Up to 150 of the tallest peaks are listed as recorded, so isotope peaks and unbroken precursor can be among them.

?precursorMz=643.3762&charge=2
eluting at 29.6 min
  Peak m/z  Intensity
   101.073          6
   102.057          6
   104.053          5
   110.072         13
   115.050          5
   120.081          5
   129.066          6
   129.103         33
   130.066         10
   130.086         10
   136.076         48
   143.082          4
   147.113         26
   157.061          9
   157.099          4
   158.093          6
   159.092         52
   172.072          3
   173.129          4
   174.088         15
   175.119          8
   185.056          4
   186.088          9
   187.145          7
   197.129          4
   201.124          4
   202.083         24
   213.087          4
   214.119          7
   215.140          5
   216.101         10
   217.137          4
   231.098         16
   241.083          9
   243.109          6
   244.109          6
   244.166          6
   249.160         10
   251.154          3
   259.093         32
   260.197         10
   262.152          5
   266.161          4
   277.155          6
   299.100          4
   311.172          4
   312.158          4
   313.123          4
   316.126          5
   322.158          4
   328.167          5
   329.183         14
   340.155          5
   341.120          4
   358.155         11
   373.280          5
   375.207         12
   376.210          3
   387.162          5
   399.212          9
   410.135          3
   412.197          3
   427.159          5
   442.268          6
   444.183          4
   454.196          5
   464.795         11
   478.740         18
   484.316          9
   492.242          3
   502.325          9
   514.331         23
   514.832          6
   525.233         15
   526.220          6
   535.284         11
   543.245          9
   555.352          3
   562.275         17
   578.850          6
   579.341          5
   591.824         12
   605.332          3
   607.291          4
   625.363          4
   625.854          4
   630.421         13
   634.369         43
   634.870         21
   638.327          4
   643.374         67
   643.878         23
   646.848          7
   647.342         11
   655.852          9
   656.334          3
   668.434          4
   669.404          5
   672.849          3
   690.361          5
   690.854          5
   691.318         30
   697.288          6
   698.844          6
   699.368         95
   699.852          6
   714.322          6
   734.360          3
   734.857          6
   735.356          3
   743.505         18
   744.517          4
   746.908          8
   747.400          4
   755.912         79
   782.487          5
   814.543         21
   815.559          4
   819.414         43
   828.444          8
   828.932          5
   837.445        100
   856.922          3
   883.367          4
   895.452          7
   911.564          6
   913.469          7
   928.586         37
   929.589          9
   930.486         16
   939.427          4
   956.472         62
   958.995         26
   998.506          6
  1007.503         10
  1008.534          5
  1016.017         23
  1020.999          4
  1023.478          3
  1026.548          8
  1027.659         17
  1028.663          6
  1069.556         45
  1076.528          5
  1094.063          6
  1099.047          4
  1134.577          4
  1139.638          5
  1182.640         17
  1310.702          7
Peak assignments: 147.113 = y1 +K; 260.197 = y2 +L; 373.280 = y3 +L; 502.325 = y4 +E; 630.421 = y5 +K; 743.505 = y6 +L; 814.543 = y7 +A; 928.586 = y8 +N; 464.795 = y8++; 1027.659 = y9 +V; 514.331 = y9++; 578.850 = y10++ +E; 259.093 = b2 +EE; 543.245 = b5 +VNA; 656.334 = b6 +L; 913.469 = b8 +KE; 1026.548 = b9 +L; 1139.638 = b10 +L; 129.103 = y1-H2O; 130.086 = y1-NH3; 484.316 = y4-H2O; 911.564 = y8-NH3; 241.083 = b2-H2O; 340.155 = b3-H2O; 454.196 = b4-H2O; 525.233 = b5-H2O; 526.220 = b5-NH3; 895.452 = b8-H2O; 1008.534 = b9-H2O; 102.057 = a1; 231.098 = a2; 634.369 = prec-H2O++; 643.374 = prec++; 442.268 = ALKE internal; 514.832 = y9++ 13C; 634.870 = prec-H2O++ 13C; 643.878 = prec++ 13C; 929.589 = y8 13C; 1028.663 = y9 13C
Suggested sequence: EEVNALKELLK, 0.99
Elemental formula: C57H100N14O19 | Explained intensity: 32% | Cleavages seen: 10 of 10 | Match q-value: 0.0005 | Source protein: Large ribosomal subunit protein uL10 (rpl10, Q6M0L1) | Measured neutral mass: 1284.738 Da | Termini: one end was not made by the enzyme | Stretches of unproven order: none

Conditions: Organisms in this study: Nitratidesulfovibrio vulgaris str. Hildenborough and Methanococcus maripaludis S2. Conditions of this sample: treatment: monoculture; material: whole cells; medium: CCMA medium, anaerobic, 37 °C; time: stationary phase. Protease used: trypsin. Recorded with HCD fragmentation (instrument: Orbitrap Exploris 480).